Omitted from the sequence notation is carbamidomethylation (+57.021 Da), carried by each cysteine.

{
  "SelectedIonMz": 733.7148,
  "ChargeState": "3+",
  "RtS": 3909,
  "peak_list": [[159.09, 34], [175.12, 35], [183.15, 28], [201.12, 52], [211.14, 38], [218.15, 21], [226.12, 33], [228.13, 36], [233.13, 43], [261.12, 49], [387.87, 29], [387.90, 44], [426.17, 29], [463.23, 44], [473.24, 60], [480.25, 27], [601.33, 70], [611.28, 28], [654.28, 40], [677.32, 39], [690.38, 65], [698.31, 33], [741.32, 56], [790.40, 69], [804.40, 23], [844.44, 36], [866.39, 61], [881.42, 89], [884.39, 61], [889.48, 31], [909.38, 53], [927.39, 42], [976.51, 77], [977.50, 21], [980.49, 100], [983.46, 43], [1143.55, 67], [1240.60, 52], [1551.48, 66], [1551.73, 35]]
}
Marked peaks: 218.15 y2 +KA | 480.25 y4 +FD | 690.38 y6 +PI | 426.17 b4 | 654.28 b6 +ID | 741.32 b7 +S | 927.39 b8 +W | 201.12 y2-NH3 | 909.38 b8-H2O | 473.24 internal PIFD | 601.33 internal PIFDK | 159.09 immonium W
Possible identities: {"(carb)-SASHIDSWVQQVKPIFDKA": "35%"}

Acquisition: The sample: organism: Treponema phagedenis; material: cell pellet. Digest: trypsin. Spectra were acquired on Q Exactive.